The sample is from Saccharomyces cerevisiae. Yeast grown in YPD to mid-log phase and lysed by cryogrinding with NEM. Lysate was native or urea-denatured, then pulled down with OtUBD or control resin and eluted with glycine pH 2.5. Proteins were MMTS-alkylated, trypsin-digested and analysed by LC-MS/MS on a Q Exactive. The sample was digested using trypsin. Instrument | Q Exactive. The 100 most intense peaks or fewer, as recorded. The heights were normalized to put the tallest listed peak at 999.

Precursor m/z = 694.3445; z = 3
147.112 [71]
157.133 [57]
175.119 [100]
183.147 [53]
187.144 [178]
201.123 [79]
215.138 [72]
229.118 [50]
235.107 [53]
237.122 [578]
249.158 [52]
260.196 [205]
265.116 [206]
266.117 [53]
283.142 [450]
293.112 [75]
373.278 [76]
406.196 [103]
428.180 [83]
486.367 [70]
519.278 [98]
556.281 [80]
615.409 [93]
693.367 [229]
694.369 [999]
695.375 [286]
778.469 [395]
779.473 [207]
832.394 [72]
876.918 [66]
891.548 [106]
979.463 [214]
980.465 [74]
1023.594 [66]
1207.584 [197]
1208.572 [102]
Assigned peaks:
| m/z | ion |
|---|---|
| 147.112 | y1 +K |
| 260.196 | y2 +L |
| 373.278 | y3 +L |
| 187.144 | y3++ |
| 486.367 | y4 +L |
| 615.409 | y5 +E |
| 778.469 | y6 +Y |
| 891.548 | y7 +L |
| 265.116 | b2 +TY |
| 428.180 | b3 +Y |
| 237.122 | a2 |
| 235.107 | internal YA |
| 293.112 | internal YE |
| 406.196 | internal LYE |
| 519.278 | internal LYEL |
| 266.117 | b2 13C |
| 779.473 | y6 13C |
What it could be: {"TYYAEQTSDMLYELLLK": "99%"}
Modified residues: none | Calculated monoisotopic mass: 2080.0075 Da | Cleavages seen: 9 of 16 | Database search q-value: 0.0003 | Organism: Saccharomyces cerevisiae | Neutral mass: 2080.012 Da